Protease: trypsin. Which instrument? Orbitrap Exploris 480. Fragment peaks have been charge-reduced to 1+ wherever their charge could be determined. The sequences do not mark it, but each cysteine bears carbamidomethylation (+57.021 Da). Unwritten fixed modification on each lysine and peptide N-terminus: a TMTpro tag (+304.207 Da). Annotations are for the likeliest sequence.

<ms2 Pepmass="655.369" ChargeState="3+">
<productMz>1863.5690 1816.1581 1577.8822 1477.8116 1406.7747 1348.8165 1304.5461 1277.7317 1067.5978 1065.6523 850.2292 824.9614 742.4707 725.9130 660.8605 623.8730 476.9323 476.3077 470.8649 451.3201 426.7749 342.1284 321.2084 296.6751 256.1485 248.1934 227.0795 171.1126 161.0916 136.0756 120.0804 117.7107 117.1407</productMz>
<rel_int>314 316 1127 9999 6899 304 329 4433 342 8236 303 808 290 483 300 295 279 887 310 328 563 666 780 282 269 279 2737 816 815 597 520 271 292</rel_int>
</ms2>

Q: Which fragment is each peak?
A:
161.0916,y2
171.1126,internal AV
342.1284,internal PDE
426.7749,b2 2+
476.3077,b3 2+
1065.6523,b4
1277.7317,b6
1406.7747,b7
1477.8116,b8

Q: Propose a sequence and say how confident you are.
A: KDVNPDEAVAVGAA
Certainty: near certain

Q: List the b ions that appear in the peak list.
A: b2, b3, b4, b6, b7 and b8.

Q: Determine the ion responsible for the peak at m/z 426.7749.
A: The ion at m/z 426.7749 is b2 2+, corresponding to the first 2 residues (KD), charge 2+.

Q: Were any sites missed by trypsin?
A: The count is 1, after K1.

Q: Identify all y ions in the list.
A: y2.